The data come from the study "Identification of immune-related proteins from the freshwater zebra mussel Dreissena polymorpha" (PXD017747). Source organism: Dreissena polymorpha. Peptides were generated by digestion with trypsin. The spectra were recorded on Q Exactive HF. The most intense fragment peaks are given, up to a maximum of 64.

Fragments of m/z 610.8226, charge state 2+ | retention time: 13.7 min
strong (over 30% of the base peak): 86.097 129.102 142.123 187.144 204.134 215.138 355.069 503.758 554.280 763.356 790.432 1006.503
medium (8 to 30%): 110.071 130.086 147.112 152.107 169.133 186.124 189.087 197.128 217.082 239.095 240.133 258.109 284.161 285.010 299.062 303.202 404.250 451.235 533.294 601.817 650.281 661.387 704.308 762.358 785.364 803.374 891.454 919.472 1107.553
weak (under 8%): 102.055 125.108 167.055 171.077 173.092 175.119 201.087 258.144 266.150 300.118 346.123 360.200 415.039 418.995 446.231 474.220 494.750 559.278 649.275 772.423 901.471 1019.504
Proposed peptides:
#1 LTSEEKETVGK (confidence 0.99)
Mods: none
Elemental formula: C51H89N13O21
Calculated mass: 1219.6296 Da
Precursor mass error: +0.9 ppm
Bond coverage: 10 of 10
Protein match: Tr-type G domain-containing protein (DPMN_107685, A0A9D4K7C8)
Residues: 317-327
Taxon: Dreissena polymorpha
Stretches of unproven order: none
Fragment ions:
mz,ion
147.112,y1 +K
204.134,y2 +G
303.202,y3 +V
404.250,y4 +T
533.294,y5 +E
661.387,y6 +K
790.432,y7 +E
919.472,y8 +E
1006.503,y9 +S
503.758,y9²⁺
1107.553,y10 +T
554.280,y10²⁺
215.138,b2 +LT
129.102,y1-H2O
130.086,y1-NH3
186.124,y2-H2O
258.144,y5-H2O²⁺
772.423,y7-H2O
901.471,y8-H2O
451.235,y8-H2O²⁺
494.750,y9-H2O²⁺
197.128,b2-H2O
284.161,b3-H2O
187.144,a2
601.817,p-H2O²⁺
171.077,int(TS-H2O)
189.087,int(TS)
217.082,int(SE)
346.123,int(SEE)
474.220,int(SEEK)
86.097,L/I immonium
102.055,E immonium
Likely interfering peptide: AEGAKLEC[Carbamidomethyl]GGAR (2+, m/z 609.80): y1 175.119, b2 201.087, b3 258.109, y4 360.200, y6 649.275, y7 762.358